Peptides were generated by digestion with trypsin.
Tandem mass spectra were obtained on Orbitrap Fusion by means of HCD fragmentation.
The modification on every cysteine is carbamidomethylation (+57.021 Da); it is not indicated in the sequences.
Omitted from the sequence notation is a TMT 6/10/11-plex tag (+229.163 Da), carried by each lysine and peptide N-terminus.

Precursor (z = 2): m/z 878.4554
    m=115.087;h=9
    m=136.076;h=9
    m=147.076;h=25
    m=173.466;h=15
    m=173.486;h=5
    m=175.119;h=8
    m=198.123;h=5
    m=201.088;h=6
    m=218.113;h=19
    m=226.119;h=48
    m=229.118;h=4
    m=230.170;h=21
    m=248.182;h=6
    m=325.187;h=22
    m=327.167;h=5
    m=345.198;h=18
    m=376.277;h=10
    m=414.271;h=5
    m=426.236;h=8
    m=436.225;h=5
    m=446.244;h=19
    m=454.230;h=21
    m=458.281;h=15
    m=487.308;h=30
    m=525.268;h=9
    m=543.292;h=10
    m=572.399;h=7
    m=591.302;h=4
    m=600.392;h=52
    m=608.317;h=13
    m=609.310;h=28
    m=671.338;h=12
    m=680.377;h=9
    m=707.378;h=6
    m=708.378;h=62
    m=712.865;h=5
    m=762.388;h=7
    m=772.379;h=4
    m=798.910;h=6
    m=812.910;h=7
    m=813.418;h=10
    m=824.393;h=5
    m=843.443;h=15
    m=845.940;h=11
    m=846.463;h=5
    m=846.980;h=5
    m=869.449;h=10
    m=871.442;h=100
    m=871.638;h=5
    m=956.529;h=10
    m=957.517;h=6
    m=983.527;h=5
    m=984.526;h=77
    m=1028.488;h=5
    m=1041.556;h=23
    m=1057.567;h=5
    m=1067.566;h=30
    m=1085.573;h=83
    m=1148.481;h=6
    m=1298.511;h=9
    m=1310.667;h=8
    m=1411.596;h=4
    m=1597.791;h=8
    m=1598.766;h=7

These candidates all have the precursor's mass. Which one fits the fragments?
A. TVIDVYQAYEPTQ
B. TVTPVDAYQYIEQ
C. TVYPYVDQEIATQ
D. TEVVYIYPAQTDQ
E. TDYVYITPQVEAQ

TDYVYITPQVEAQ (E).

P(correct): 95%
Ion assignments:
immonium Y	136.076
y1	147.076
internal-PQ-28	198.123
y2-17	201.088
y2	218.113
internal-PQ	226.119
internal-VE	229.118
whole tag	230.170
internal-PQV	325.187
internal-TPQ	327.167
internal-TPQV	426.236
b2	446.244
internal-PQVE	454.230
internal-PQVEA	525.268
b3-18	591.302
b3	609.310
y6	671.338
a4	680.377
b4	708.378
y7	772.379
a5	843.443
parent-18^2	869.449
b5	871.442
a6	956.529
b6	984.526
b7-18	1067.566
b7	1085.573
b9	1310.667